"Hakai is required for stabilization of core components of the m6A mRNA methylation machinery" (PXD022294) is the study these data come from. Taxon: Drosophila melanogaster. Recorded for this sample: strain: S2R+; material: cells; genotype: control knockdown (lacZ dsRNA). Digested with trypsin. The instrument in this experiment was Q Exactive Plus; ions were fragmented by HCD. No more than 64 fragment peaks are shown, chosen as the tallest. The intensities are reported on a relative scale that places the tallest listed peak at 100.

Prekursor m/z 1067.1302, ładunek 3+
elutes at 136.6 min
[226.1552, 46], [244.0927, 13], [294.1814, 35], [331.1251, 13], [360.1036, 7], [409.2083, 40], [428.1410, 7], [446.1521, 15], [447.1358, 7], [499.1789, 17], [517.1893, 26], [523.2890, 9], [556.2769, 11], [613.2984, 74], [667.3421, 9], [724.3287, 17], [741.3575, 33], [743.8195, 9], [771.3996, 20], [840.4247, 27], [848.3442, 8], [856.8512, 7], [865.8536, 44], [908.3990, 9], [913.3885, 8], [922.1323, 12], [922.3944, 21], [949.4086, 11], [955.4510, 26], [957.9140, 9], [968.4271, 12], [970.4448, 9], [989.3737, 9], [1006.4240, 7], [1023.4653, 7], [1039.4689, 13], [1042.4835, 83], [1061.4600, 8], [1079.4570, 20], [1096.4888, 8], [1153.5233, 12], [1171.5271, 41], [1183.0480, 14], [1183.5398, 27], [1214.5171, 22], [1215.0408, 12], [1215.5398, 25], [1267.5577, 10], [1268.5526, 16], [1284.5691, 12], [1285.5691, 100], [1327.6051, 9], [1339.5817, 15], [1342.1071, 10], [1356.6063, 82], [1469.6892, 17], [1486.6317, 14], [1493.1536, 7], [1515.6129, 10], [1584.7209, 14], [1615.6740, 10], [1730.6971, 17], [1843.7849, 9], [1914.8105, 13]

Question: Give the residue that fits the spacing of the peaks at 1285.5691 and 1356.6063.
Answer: The gap is 71.0372, which matches alanine (A), residue mass 71.0371.

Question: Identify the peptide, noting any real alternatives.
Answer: SQDDAPKPEAGSTSDEDLANESDVQGFDFK (prob. 0.99)

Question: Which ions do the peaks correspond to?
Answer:
1285.5691	y11
1042.4835	y9
1356.6063	y12
613.2984	y5
226.1552	internal PK
865.8536	b17^2+
1171.5271	y10
409.2083	y3
294.1814	y2
741.3575	y6
840.4247	y7
955.4510	y8
517.1893	b5
922.3944	b18^2+
1079.4570	b21^2+
499.1789	b5-H2O
724.3287	b7-H2O
1469.6892	y13
1730.6971	b17
1268.5526	y11-NH3
1339.5817	y12-NH3
446.1521	b4
1486.6317	b15
1584.7209	y14
1914.8105	b19
331.1251	b3
1039.4689	b10
244.0927	internal QD
968.4271	b9
1284.5691	b13
1153.5233	y10-H2O
556.2769	y4
949.4086	b19-NH3^2+
1342.1071	y25^2+
1615.6740	b16
1843.7849	b18
523.2890	internal PKPEA
743.8195	b15^2+
957.9140	b19^2+
1096.4888	b11
1061.4600	p-NH3^3+
913.3885	b18-H2O^2+
856.8512	b17-H2O^2+
1006.4240	b20-NH3^2+
428.1410	b4-H2O
447.1358	internal SDED
360.1036	internal DED

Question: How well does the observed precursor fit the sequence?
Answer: Calculated m/z: 1067.1322; error: -1.9 ppm.